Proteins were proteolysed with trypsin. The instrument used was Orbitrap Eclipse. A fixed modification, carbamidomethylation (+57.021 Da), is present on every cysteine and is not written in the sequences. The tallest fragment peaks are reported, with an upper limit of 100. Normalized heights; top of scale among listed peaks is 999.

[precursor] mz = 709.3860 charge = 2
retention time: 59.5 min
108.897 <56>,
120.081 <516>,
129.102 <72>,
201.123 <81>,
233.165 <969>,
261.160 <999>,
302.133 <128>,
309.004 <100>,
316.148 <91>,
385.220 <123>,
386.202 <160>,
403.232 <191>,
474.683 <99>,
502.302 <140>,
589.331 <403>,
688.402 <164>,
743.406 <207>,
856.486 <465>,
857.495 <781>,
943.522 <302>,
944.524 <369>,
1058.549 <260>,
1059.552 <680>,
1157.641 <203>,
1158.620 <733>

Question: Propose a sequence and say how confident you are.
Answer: LFVDSPAVSVQQK
Estimated probability: 0.99

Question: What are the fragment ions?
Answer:
120.081,immonium F
129.102,y1-H2O
233.165,a2
261.160,b2
302.133,internal-VDS
385.220,y3-H2O
386.202,y3-NH3
403.232,y3
502.302,y4
589.331,y5
688.402,y6
856.486,y8
943.522,y9
1058.549,y10

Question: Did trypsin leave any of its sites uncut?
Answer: Count: 0.

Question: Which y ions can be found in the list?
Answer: y3, y4, y5, y6, y8, y9 and y10.